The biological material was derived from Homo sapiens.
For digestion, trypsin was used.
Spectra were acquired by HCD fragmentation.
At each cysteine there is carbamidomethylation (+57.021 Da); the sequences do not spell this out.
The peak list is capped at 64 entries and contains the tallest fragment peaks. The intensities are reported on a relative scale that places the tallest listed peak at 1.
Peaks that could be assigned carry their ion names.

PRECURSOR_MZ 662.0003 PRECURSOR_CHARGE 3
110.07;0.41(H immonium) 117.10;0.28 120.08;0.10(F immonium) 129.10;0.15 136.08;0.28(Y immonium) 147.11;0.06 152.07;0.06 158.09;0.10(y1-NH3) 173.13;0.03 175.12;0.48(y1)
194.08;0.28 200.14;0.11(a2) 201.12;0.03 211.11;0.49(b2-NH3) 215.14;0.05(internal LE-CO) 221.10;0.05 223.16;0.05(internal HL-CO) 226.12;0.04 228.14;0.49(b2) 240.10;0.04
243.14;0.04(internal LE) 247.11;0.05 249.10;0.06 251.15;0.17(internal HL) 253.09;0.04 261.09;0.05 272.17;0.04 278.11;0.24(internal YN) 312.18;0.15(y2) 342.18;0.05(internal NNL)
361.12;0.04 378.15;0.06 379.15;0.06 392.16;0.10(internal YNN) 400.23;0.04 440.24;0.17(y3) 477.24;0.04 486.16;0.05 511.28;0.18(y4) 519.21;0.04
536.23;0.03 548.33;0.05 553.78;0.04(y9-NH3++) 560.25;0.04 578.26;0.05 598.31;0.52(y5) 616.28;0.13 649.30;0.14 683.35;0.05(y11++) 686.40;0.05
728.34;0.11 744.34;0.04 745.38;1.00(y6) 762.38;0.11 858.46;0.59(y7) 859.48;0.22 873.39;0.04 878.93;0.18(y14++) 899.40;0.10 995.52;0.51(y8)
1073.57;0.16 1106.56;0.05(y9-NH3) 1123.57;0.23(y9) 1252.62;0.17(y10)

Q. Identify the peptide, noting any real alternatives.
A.
* VQYNNLEQHLFSAQHR 99%

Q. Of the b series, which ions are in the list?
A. b2.

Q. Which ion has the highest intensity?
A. The identity of the m/z 745.38 peak is y6: the last 6 residues (FSAQHR), charge 1+.

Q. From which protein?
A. DBF4-type zinc finger-containing protein 2 (ZDBF2, Q9HCK1), residues 13 to 28.

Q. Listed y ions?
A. y1, y2, y3, y4, y5, y6, y7, y8, y9, y10, y11 and y14.